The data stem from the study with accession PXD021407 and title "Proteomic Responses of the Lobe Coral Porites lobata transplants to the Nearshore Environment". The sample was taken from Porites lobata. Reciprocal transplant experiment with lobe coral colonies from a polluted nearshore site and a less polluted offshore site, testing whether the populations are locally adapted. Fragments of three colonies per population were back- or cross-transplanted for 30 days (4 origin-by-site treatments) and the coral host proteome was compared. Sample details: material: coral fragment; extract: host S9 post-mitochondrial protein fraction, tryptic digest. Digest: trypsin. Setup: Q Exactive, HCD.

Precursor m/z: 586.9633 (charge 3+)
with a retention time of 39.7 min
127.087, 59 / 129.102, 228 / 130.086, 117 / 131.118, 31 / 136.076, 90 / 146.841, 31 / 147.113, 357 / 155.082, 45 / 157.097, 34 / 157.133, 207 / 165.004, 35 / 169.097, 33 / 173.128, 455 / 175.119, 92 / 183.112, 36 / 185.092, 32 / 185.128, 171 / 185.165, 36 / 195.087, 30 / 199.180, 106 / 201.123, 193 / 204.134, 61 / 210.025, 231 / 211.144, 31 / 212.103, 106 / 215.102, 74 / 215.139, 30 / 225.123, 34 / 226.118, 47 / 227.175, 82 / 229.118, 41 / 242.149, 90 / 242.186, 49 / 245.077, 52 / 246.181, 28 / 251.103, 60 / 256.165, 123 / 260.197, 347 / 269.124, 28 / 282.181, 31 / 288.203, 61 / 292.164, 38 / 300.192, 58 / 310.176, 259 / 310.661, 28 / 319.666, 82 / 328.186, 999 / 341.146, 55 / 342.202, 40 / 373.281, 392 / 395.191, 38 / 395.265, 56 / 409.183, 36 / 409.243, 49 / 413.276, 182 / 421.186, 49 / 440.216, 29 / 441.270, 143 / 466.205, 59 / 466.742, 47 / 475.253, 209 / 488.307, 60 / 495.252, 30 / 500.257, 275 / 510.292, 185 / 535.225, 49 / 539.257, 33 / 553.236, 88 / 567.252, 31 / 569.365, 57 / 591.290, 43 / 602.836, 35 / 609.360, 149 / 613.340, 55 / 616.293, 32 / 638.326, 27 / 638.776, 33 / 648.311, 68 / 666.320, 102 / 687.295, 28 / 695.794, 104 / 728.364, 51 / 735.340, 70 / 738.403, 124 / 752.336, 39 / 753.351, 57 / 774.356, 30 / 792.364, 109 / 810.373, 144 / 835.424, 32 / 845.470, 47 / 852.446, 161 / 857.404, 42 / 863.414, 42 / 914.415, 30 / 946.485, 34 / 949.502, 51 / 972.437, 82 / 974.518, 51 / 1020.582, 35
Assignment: VDGHGSISGPNEVTVYK
Conf.: confident
PTMs: none; Calculated monoisotopic mass: 1757.8584 Da; Error: +5.5 ppm; Intensity explained: 34%; Cleavages seen: 14 of 16; Organism: Porites lobata; Stretches of unproven order: V1-D2, G3-H4
Peak assignments:
- y1, 147.113
- y2, 310.176
- y3, 409.243
- y4, 510.292
- y5, 609.360
- y6, 738.403
- y7, 852.446
- y8, 949.502
- y8^2+, 475.253
- b2, 215.102
- b4, 409.183
- b5, 466.205
- b6, 553.236
- b7, 666.320
- b8, 753.351
- b9, 810.373
- y1-18, 129.102
- y1-17, 130.086
- y2-18, 292.164
- y7-17, 835.424
- y8-17^2+, 466.742
- y9-17^2+, 495.252
- y12-18^2+, 638.326
- b6-18, 535.225
- b7-18, 648.311
- b8-18, 735.340
- b9-18, 792.364
- b13-18^2+, 616.293
- internal-GPN, 269.124
- internal-VTV-18, 282.181
- internal-VTV, 300.192
- internal-PNE, 341.146
- internal-PNEV, 440.216
- imm. Y, 136.076